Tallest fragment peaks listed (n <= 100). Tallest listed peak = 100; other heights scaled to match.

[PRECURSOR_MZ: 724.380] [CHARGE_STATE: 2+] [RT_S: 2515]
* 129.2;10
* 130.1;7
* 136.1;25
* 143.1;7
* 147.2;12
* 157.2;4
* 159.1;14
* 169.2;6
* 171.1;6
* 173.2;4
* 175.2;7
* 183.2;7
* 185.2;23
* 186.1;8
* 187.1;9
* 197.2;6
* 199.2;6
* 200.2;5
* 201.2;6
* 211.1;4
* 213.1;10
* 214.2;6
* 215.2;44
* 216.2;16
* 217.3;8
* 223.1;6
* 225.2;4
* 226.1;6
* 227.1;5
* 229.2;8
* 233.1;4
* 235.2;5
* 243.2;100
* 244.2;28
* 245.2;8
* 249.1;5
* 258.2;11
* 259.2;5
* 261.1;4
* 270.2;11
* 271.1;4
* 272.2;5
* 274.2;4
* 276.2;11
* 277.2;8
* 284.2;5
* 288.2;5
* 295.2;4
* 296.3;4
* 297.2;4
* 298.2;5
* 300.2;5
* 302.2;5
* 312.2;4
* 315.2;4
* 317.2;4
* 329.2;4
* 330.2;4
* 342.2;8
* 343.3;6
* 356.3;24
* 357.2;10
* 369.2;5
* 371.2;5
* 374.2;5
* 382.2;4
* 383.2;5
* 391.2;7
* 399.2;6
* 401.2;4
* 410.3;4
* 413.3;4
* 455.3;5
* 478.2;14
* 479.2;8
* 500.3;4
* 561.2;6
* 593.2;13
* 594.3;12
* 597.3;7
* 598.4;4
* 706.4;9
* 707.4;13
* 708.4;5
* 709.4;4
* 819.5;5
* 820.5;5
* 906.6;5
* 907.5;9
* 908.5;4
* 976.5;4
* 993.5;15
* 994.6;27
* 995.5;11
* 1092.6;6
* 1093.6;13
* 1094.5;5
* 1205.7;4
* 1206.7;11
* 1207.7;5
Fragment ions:
147.2: y1 +K
276.2: y2 +E
391.2: y3 +D
478.2: y4 +S
593.2: y5 +D
706.4: y6 +L
819.5: y7 +L
410.3: y7++
906.6: y8 +S
993.5: y9 +S
1092.6: y10 +V
1205.7: y11 +L
243.2: b2 +LE
356.3: b3 +L
455.3: b4 +V
129.2: y1-H2O
258.2: y2-H2O
374.2: y3-NH3
976.5: y9-NH3
225.2: b2-H2O
215.2: a2
Assignment: LELVSSLLDSDEK [99%]
Theoretical neutral mass: 1446.7454 Da; Bonds covered: 11 of 12; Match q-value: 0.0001; Organism: Apis mellifera; Order not fixed by the main ion series: L1-E2

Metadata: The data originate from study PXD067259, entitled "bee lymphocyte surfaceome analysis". The sample analysed here came from Apis mellifera. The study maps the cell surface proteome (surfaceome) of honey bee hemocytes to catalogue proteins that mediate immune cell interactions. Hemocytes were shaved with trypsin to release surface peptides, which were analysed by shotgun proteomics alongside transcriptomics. Sample details: material: hemocytes; extract: cell-surface tryptic shaving peptides. The sample was digested using trypsin. Recorded with HCD fragmentation (instrument: Orbitrap Exploris 240). Fragments were measured at unit resolution, so match them within 0.5 m/z.